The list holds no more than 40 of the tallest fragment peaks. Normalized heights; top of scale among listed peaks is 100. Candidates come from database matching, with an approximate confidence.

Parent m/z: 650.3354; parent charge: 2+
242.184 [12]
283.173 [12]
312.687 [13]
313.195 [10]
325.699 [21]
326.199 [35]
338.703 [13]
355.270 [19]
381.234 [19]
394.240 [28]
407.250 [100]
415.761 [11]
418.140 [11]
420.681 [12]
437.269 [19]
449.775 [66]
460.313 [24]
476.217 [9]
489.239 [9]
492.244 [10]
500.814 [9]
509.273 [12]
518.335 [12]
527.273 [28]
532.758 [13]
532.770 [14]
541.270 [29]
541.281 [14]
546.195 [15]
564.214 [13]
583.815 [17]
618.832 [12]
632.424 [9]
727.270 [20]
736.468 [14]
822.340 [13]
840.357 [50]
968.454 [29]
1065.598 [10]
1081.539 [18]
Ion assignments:
460.313: y4
736.468: y6 +YL
1065.598: y9 +NSQ
564.214: b5
727.270: b6 +Y
840.357: b7 +L
968.454: b8 +K
1081.539: b9 +L
541.270: b9++
418.140: b4-H2O
546.195: b5-H2O
822.340: b7-H2O
476.217: b8-NH3++
532.758: b9-NH3++
355.270: LKL internal
492.244: SQYL internal
518.335: YLKL internal
Candidate peptides: {"SM(ox)NSQYLKLLS": "confident, 99%"}
Mods: oxidation on M2
Monoisotopic mass: 1298.6540 Da
Mass error: +1.7 ppm
Matched intensity: 38%
Observed mass: 1298.656 Da

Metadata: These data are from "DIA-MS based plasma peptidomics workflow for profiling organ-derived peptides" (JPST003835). The sample was obtained from Mus musculus. The peptides were analyzed without enzymatic digestion. Mass spectrometer used: timsTOF HT.